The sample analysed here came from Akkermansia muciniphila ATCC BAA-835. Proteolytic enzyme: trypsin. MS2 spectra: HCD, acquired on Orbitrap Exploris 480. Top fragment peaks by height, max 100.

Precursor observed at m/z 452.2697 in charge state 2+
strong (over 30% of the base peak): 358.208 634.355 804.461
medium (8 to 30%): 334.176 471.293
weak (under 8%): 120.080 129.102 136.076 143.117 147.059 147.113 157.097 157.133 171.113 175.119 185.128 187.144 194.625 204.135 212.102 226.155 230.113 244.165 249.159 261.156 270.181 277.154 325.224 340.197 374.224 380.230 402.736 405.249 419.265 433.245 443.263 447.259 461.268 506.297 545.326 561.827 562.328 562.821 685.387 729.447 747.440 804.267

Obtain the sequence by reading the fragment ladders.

From precursor m/z 452.2697 and charge 2+, the neutral mass comes to 902.525 Da.

The y-ion series, read from the C-terminus, with a start of 19.018 (water plus a proton):
y1 147.113: +128.095 = K
y2 204.135: +57.022 = G
y3 261.156: +57.021 = G
y4 358.208: +97.052 = P
y5 471.293: +113.085 = L/I
y6 634.355: +163.062 = Y
y7 747.440: +113.085 = L/I
y8 804.461: +57.021 = G
From the final y ion to the full peptide (MH+): 99.07 = V

Here is the b series, read from the N-terminus and starting from a proton (1.007):
b? 157.097: +156.090 = possibly R, or G + V (order not shown)
b? 270.181: +113.084 = L/I
b? 433.245: +163.064 = Y

The peptide assignment is VGIYIPGGK, for which the calculated mass is 902.523 Da. The masses do not tell L from I, so that choice is not read from the ladders.

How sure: 99%
Labelled peaks:
y1 +K 147.113
y2 +G 204.135
y3 +G 261.156
y4 +P 358.208
y5 +I 471.293
y6 +Y 634.355
y7 +I 747.440
y7²⁺ 374.224
y8 +G 804.461
y8²⁺ 402.736
b2 +VG 157.097
b3 +I 270.181
b4 +Y 433.245
y4-H2O 340.197
a2 129.102
a4 405.249
parent-H2O²⁺ 443.263
int. GI-CO 143.117
int. GI 171.113
int. PGG 212.102
int. IY-CO 249.159
int. IY 277.154
int. GIY 334.176
int. GIYI 447.259
immonium Y 136.076